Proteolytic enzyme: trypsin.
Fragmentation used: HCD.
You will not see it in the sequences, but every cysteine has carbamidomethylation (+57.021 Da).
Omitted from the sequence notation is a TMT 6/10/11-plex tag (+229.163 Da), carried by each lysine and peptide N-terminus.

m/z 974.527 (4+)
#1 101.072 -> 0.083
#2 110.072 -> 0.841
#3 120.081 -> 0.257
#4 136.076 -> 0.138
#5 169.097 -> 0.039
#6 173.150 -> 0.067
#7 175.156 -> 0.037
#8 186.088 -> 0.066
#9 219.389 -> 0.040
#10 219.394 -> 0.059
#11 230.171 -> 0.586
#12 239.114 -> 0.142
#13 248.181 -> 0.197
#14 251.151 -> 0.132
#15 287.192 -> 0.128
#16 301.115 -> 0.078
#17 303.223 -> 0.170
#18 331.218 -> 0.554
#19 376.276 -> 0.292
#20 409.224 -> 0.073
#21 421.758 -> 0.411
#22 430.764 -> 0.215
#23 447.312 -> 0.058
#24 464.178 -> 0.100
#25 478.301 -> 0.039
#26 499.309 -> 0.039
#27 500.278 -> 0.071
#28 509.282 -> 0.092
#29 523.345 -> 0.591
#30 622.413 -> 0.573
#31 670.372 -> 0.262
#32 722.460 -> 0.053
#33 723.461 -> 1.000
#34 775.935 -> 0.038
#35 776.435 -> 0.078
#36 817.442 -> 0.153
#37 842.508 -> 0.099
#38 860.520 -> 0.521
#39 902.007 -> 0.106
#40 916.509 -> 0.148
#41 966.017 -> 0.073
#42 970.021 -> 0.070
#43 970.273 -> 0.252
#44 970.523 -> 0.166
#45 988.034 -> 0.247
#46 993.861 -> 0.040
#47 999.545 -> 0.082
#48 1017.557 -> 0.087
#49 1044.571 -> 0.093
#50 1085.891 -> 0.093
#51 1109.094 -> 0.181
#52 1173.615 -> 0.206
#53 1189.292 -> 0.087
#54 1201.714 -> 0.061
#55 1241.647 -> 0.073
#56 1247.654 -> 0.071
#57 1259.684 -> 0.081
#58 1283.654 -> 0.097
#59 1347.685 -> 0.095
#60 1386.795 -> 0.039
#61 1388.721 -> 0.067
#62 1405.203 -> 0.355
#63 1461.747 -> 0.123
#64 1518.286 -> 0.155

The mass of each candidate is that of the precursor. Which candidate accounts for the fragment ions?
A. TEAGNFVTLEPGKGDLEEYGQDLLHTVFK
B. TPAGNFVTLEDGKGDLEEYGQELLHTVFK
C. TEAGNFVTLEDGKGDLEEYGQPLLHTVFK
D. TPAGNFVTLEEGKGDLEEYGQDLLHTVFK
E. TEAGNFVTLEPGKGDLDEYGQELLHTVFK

D. Matched b and y ions per candidate: 21 for A, 17 for B, 10 for C, 27 for D and 15 for E.

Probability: 0.99
Fragment annotation: {"imm(Q)": 101.072, "imm(H)": 110.072, "imm(F)": 120.081, "imm(Y)": 136.076, "int. PA": 169.097, "int. GQ": 186.088, "intact tag": 230.171, "int. HT": 239.114, "int. LH": 251.151, "int. GQD": 301.115, "a1": 303.223, "b1": 331.218, "y1": 376.276, "y5-H2O++": 421.758, "y5++": 430.764, "int. YGQD": 464.178, "y6-H2O++": 478.301, "b3": 499.309, "y2": 523.345, "y3": 622.413, "b5": 670.372, "y4": 723.461, "b6": 817.442, "y5-H2O": 842.508, "y5": 860.520, "b13++": 902.007, "b7": 916.509, "precursor-H2O++++": 970.021, "precursor-NH3++++": 970.273, "precursor-NH3++++ isotope": 970.523, "b15++": 988.034, "y22+++": 993.861, "b8-H2O": 999.545, "b8": 1017.557, "b16++": 1044.571, "b17++": 1109.094, "b18++": 1173.615, "y8": 1201.714, "b10": 1259.684, "b20++": 1283.654, "b21++": 1347.685, "y10": 1386.795, "b11": 1388.721, "b22++": 1405.203, "b23++": 1461.747, "b24++": 1518.286}